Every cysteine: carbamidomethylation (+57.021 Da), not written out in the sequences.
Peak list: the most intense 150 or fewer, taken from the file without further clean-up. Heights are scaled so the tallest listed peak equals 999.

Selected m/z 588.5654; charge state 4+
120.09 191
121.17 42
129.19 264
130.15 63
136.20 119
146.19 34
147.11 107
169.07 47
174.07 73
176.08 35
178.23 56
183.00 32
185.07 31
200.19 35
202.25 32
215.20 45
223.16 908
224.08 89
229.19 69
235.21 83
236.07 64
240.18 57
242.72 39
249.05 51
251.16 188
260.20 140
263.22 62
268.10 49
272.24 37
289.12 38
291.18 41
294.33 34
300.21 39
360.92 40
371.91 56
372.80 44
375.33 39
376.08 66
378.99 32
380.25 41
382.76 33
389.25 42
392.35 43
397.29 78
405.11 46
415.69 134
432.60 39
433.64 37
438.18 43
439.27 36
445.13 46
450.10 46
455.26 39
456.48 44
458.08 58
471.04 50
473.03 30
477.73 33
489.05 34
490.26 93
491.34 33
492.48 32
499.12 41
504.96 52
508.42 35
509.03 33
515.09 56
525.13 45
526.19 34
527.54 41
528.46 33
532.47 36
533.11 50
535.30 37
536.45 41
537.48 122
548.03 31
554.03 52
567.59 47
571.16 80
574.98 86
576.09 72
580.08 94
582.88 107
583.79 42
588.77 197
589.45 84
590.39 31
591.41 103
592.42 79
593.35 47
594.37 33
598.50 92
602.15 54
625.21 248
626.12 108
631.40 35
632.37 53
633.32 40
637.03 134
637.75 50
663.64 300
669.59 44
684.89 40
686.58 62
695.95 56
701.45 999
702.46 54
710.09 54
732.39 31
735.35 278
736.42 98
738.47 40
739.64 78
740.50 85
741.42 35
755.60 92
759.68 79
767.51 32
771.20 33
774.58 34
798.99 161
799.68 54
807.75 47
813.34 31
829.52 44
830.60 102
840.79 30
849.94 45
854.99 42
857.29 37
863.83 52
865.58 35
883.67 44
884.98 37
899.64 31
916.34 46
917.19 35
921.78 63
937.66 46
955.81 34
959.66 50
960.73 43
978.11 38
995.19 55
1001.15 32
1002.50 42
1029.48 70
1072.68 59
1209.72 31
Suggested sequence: SYLDFEKPVAELEAKLEELK
Chance of being right: 99%
Monoisotopic mass: 2350.2308 Da | Share of listed intensity explained: 40% | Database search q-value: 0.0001 | Neutral mass: 2350.232 Da
Fragment matches:
m/z 120.09: Imm-F
m/z 129.19: y_1-H2O
m/z 136.20: Imm-Y
m/z 147.11: y_1
m/z 223.16: a_2
m/z 251.16: b_2
m/z 260.20: y_2
m/z 389.25: y_3
m/z 415.69: y_7^2+
m/z 625.21: y_16^3+
m/z 637.03: y_11^2+
m/z 663.64: y_17^3+
m/z 701.45: y_18^3+
m/z 735.35: y_13^2+
m/z 755.60: y_19^3+ or b_6
m/z 798.99: y_14^2+
m/z 830.60: y_7
m/z 959.66: y_8
m/z 1072.68: y_9

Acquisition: Sample organism: Methylorubrum extorquens PA1. Sample conditions: strain: PA1; material: bacterial cells; setting: in planta (Arabidopsis thaliana phyllosphere). Digestion was done with trypsin. Instrument and fragmentation method: Orbitrap Fusion, HCD. Fragment m/z values are accurate only to about 0.5.